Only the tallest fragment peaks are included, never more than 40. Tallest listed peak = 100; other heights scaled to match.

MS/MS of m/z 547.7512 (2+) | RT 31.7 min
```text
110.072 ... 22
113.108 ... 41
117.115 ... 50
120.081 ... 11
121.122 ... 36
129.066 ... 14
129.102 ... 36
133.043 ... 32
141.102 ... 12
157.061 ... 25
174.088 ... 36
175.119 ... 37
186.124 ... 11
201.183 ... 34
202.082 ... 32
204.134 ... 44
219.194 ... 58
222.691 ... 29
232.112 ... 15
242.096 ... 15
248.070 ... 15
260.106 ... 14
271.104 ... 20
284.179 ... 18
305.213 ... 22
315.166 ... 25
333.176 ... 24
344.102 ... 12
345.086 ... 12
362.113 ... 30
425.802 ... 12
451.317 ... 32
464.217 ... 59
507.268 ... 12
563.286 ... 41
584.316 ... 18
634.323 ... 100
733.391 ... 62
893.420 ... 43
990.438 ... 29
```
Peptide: NSC[Carbamidomethyl]VAVMEGK
Certainty: 99%
Could also be: none found
Modifications: carbamidomethylation on C3; Formula: C43H75N13O16S2; Precursor error: -1.6 ppm; Bonds covered: 7 of 9; Source protein: Stress-70 protein, mitochondrial (HSPA9, P38646); Protein positions: 64-73; Taxon: Homo sapiens; Precursor neutral mass: 1093.488 Da
Explained peaks:
y1-H2O: 129.10
C(cam) immonium: 133.04
a2: 174.09
y2-H2O: 186.12
b2: 202.08
y2: 204.13
int C[Carbamidomethyl]V-CO: 232.11
int SC[Carbamidomethyl]: 248.07
int C[Carbamidomethyl]V: 260.11
y3-H2O: 315.17
y3: 333.18
b3-H2O: 344.10
b3-NH3: 345.09
b3: 362.11
y4: 464.22
y5: 563.29
y6: 634.32
y7: 733.39
y8: 893.42

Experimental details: Organism(s): Homo sapiens. The sample: material: kidney tissue; method: LC-MS/MS, Q Exactive HF. For these spectra the fragmentation method was HCD.